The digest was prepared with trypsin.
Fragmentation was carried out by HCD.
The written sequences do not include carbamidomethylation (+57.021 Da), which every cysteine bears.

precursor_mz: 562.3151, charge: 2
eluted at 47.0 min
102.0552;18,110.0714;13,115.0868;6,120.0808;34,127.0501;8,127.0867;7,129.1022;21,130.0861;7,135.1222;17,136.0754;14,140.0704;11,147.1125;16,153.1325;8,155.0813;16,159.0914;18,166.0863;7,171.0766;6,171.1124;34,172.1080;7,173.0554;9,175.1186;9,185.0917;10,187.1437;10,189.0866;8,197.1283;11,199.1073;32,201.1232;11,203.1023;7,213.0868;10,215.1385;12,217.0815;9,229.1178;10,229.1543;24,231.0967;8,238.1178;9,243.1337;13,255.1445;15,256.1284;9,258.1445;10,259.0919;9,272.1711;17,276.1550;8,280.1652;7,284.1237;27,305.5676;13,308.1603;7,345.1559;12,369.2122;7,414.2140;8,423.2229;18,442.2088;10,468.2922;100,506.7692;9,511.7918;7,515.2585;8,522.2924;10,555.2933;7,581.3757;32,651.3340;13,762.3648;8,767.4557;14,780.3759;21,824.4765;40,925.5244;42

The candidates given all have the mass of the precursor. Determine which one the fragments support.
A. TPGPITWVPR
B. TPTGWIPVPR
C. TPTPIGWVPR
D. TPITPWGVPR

Best fit: B

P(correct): 99%
Fragment annotation: imm(W) (159.0914), a2 (171.1124), y1 (175.1186), b2 (199.1073), internal PTG-H2O (238.1178), y2-NH3 (255.1445), internal PTG (256.1284), y2 (272.1711), internal TGW (345.1559), internal PTGW (442.2088), y4 (468.2922), y9 2+ (511.7918), internal PTGWI (555.2933), y5 (581.3757), y6 (767.4557), y7 (824.4765), y8 (925.5244)